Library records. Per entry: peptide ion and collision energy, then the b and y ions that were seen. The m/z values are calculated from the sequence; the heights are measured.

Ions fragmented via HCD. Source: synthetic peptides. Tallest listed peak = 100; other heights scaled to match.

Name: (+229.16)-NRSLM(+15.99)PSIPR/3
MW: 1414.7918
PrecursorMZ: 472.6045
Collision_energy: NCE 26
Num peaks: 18
175.119 29 y1+
250.661 13 b2++
272.172 14 y2+
285.174 22 y5++
294.177 17 b3++
344.213 4 b1+
350.719 7 b4++
358.692 8 y6++
385.256 6 y3+
424.237 26 b5++
516.279 23 b7++
569.341 100 y5+
572.821 54 b8++
587.346 3 b3+
621.347 9 b9++
716.376 6 y6+
829.460 3 y7+
916.492 4 y8+

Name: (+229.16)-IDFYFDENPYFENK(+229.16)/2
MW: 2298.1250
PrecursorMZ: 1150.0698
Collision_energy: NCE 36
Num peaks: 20
343.254 26 b1+
376.276 26 y1+
458.281 100 b2+
490.319 40 y2+
605.350 35 b3+
619.361 35 y3+
766.430 26 y4+
768.413 37 b4+
915.481 18 b5+
929.493 4 y5+
1026.546 75 y6+
1030.508 58 b6+
1140.589 19 y7+
1159.551 26 b7+
1269.631 18 y8+
1273.594 40 b8+
1384.658 6 y9+
1531.727 7 y10+
1533.710 4 b10+
1841.858 4 y12+

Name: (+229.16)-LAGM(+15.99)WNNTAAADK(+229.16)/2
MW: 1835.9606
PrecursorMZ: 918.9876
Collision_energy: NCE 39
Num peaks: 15
343.254 49 b1+
376.276 100 y1+
414.291 29 b2+
471.313 29 b3+
491.303 19 y2+
562.340 21 y3+
618.348 5 b4+
633.377 23 y4+
704.414 23 y5+
805.462 11 y6+
918.471 24 b6+
919.505 36 y7+
1033.548 9 y8+
1219.627 5 y9+
1275.635 2 b10+

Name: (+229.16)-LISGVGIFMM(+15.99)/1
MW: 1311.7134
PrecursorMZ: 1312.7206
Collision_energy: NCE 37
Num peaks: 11
166.053 6 y1+
297.094 3 y2+
343.254 72 b1+
456.338 47 b2+
543.370 32 b3+
600.392 67 b4+
699.460 42 b5+
756.482 100 b6+
869.566 42 b7+
1016.634 24 b8+
1147.675 4 b9+

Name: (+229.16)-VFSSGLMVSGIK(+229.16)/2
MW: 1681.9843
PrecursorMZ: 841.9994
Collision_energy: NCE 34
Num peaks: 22
329.239 100 b1+
376.276 89 y1+
476.307 41 b2+
489.360 13 y2+
546.381 39 y3+
563.339 26 b3+
633.413 68 y4+
650.371 18 b4+
707.393 26 b5+
732.482 32 y5+
820.477 46 b6+
863.522 33 y6+
951.517 37 b7+
976.606 6 y7+
1033.628 16 y8+
1050.586 26 b8+
1120.660 13 y9+
1137.618 10 b9+
1194.639 8 b10+
1207.692 18 y10+
1307.723 10 b11+
1354.760 30 y11+

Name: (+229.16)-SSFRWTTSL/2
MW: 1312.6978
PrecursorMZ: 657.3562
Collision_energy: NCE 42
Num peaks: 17
132.102 36 y1+
219.134 86 y2+
317.202 44 b1+
320.182 10 y3+
354.206 100 b4++
404.234 74 b2+
447.245 6 b5++
497.769 12 b6++
548.293 14 b7++
551.303 64 b3+
591.809 38 b8++
607.309 4 y5+
707.404 10 b4+
763.410 6 y6+
910.478 10 y7+
997.510 12 y8+
1095.578 4 b7+

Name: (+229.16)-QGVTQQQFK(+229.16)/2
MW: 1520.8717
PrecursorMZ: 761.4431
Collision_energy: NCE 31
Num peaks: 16
358.229 86 b1+
376.276 68 y1+
415.250 30 b2+
514.319 61 b3+
523.344 50 y2+
615.366 28 b4+
651.403 31 y3+
743.425 40 b5+
779.461 39 y4+
871.484 32 b6+
907.520 27 y5+
999.542 32 b7+
1008.568 81 y6+
1107.636 16 y7+
1146.610 37 b8+
1164.657 100 y8+

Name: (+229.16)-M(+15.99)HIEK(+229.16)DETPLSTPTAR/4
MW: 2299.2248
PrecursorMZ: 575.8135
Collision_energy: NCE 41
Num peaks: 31
175.119 38 y1+
222.632 20 y4++
246.156 8 y2+
257.636 15 b2++
273.156 2 y5++
314.178 6 b3++
347.204 20 y3+
371.888 6 b5+++
377.206 14 b1+
378.699 7 b4++
410.230 27 b6+++
421.740 2 y8++
444.257 88 y4+
453.244 16 b7+++
486.927 5 b8+++
514.265 51 b2+
519.278 3 b9+++
545.304 21 y5+
557.328 3 b5++
614.842 14 b6++
627.349 2 b3+
632.336 100 y6+
679.363 18 b7++
729.887 12 b8++
745.420 29 y7+
756.391 3 b4+
772.928 1 y12++
837.449 5 y13++
842.473 32 y8+
943.521 2 y9+
1072.563 2 y10+